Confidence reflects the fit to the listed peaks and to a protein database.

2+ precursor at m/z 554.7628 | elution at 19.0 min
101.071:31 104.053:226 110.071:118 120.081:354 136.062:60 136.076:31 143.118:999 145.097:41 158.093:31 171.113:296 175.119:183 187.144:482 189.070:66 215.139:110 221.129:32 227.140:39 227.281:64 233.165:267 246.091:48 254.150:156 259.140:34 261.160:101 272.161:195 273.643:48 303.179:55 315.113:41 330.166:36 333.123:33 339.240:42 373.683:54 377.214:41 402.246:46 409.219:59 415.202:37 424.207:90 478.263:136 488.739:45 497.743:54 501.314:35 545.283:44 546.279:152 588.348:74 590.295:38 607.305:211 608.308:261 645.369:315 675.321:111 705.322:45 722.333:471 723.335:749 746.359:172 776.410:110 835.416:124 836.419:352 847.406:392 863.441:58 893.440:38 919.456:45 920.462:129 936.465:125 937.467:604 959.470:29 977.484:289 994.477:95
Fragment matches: 645.369 y7; 977.484 y11; 104.053 immonium M; 175.119 y1; 920.462 y10; 776.410 y8; 588.348 y6; 189.070 b2; 863.441 y9; 303.179 y3; 246.091 b3; 402.246 y4; 315.113 b4-H2O; 501.314 y5; 333.123 b4; 158.093 y1-NH3; 959.470 y11-H2O
ID: MGGSMGSVVGAR, 0.90
PTMs: none
Elemental formula: C43H77N15O15S2
Monoisotopic mass: 1107.5165 Da
Error: -4.9 ppm
Bonds covered: 10 of 11
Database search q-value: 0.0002
Observed mass: 1107.511 Da
Specificity: one end was not made by the enzyme
Stretches of unproven order: G10-A11

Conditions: The digesting enzyme was trypsin. Fragmentation | HCD.